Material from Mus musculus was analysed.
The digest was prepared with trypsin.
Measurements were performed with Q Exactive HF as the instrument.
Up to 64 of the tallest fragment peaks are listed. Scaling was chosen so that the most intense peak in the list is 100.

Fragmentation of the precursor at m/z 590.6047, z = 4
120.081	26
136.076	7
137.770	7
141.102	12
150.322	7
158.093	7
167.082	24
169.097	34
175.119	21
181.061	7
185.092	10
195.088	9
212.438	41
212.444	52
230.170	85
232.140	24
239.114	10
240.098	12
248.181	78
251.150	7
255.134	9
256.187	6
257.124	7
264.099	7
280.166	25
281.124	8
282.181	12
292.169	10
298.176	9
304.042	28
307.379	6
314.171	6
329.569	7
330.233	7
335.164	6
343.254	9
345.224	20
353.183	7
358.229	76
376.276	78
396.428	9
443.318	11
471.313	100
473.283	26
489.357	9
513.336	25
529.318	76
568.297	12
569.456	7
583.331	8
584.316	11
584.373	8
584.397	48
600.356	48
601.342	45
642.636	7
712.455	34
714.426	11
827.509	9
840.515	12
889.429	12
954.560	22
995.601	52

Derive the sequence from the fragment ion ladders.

With a charge of 4+, the precursor at m/z 590.6047 amounts to 2358.390 Da as a neutral molecule.

Start at 19.018 (water plus a proton) and follow the y series from the C-terminus:
y1 175.119: +156.101 = R
y2 232.140: +57.021 = G
y3 345.224: +113.084 = L/I
y4 473.283: +128.059 = Q
y5 601.342: +128.059 = Q
y6 714.426: +113.084 = L/I
y7 827.509: +113.083 = L/I
y9 995.601: +168.092 = a gap, perhaps A + P
Step from the final y ion to the whole peptide (MH+): 1363.80 = a gap that this step does not resolve

For the b series, read from the N-terminus and start from a proton (1.007):
b1 358.229: +357.222 = Q with the terminal +229.16
b2 471.313: +113.084 = L/I
b3 584.397: +113.084 = L/I
b4 712.455: +128.058 = Q
b5 840.515: +128.060 = Q
b6 954.560: +114.045 = N

The complement of y 995.601 lies 410.24 from b 954.560: a gap that this step does not resolve

Sequence with mass gaps: [+229.1629]-QLLQQN[gap 410.24][gap 168.092]LLQQLGR. I and L are not distinguished.

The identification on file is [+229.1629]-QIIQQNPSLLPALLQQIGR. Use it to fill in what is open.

410.24 Da is PSLL, whose residues add up to 410.253.
168.092 Da is PA, whose residues add up to 168.090.
Total: 2358.395 Da calculated, 2358.390 Da from the precursor.

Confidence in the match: 99%
Matched peaks: {"y1": 175.119, "y2": 232.140, "y3": 345.224, "y4": 473.283, "y5": 601.342, "y6": 714.426, "y7": 827.509, "y9": 995.601, "b1": 358.229, "b2": 471.313, "b3": 584.397, "b4": 712.455, "b5": 840.515, "b6": 954.560, "y1-NH3": 158.093, "y5-NH3": 584.316, "a1": 330.233, "a2": 443.318, "int(PSL-H2O)": 280.166, "int(LPA)": 282.181, "int(PSL)": 298.176, "cleaved tag": 230.170}